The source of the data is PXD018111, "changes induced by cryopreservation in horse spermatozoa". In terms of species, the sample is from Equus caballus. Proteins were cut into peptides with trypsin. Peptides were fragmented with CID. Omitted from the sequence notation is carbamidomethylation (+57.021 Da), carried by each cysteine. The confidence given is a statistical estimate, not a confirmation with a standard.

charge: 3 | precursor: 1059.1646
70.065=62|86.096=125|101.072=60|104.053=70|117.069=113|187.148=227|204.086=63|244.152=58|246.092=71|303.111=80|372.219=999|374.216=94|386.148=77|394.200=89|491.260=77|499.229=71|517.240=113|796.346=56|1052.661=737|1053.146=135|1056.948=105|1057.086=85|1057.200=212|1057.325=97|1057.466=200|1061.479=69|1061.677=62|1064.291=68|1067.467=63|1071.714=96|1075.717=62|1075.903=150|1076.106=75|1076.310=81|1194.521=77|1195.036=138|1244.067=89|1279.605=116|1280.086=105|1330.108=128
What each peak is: 491.260 y4 | 1194.521 y21^2+ | 1244.067 y22^2+ | 1279.605 y23^2+ | 1330.108 y24^2+ | 246.092 b2 | 303.111 b3 | 517.240 b5 | 386.148 b4-18 | 499.229 b5-18 | 1053.146 precursor-18^3+ | 70.065 imm P | 86.096 imm L/I | 104.053 imm M
Best candidate: MNGTLTAVESFLTVHSGPEGMCIHDGTWK 0.90
Modified residues: only the fixed ones
Monoisotopic mass: 3174.4573 Da
Share of listed intensity explained: 24%